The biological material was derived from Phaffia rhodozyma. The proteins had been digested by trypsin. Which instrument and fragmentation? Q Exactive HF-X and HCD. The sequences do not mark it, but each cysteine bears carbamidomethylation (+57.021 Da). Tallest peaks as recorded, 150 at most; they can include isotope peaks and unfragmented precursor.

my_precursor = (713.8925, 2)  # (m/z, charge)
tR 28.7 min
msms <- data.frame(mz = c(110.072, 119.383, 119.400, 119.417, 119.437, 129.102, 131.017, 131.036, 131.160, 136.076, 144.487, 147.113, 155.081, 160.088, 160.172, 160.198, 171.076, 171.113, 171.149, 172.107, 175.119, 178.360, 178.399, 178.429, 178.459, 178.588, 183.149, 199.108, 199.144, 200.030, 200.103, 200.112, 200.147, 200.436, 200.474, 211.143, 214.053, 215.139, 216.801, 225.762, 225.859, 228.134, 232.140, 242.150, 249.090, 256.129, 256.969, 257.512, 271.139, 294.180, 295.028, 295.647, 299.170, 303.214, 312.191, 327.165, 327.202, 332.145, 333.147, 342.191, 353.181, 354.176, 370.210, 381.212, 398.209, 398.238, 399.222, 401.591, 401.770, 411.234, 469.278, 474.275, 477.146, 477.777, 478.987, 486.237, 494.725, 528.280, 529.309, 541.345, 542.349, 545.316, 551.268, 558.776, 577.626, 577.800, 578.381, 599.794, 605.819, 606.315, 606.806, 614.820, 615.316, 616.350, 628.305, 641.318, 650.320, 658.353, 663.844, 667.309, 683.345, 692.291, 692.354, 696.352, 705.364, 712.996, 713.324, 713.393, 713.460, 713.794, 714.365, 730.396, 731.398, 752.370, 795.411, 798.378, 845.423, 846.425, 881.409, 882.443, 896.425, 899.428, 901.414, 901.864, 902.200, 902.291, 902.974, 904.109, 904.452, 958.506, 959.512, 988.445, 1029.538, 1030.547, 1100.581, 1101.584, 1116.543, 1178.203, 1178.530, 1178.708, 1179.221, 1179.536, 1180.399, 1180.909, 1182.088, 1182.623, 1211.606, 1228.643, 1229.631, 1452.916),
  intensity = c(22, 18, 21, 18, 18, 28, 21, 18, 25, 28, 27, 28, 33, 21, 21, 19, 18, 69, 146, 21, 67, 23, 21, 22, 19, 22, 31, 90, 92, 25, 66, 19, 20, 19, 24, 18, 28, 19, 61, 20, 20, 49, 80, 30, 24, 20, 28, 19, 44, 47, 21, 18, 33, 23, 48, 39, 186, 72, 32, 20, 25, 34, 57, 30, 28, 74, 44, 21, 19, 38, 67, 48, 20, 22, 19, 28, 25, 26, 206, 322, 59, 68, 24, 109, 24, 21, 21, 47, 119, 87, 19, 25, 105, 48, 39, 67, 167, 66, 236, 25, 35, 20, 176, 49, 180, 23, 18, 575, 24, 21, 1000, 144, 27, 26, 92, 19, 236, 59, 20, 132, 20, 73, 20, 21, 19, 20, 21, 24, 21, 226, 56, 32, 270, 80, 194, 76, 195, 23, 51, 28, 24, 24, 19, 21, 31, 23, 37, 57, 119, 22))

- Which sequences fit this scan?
  VVQAALDNAAK[+114.0429]GR [very high, 99%]

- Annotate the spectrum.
  y1+: 175.12
y2+: 232.14
y3+: 474.28
y4+: 545.32
y5+: 616.35
y6+: 730.40
y7+: 845.42
y8+: 958.51
y9+: 1029.54
y10+: 1100.58
y11+: 1228.64
y11++: 614.82
b2+: 199.14
b3+: 327.20
b4+: 398.24
b5+: 469.28
y11-NH3+: 1211.61
y11-H2O++: 605.82
b4-NH3+: 381.21
a2+: 171.15
internal-QAA: 271.14
internal-VQA: 299.17
internal-VQAA: 370.21
y11-H2O++ M+1: 606.32
y6+ M+1: 731.40
y7+ M+1: 846.43
y8+ M+1: 959.51
y9+ M+1: 1030.55
y10+ M+1: 1101.58

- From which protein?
  p-loop containing nucleoside triphosphate hydrolase protein (A0A0F7SFD7), residues 1271 to 1283.

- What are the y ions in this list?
  y1, y2, y3, y4, y5, y6, y7, y8, y9, y10 and y11.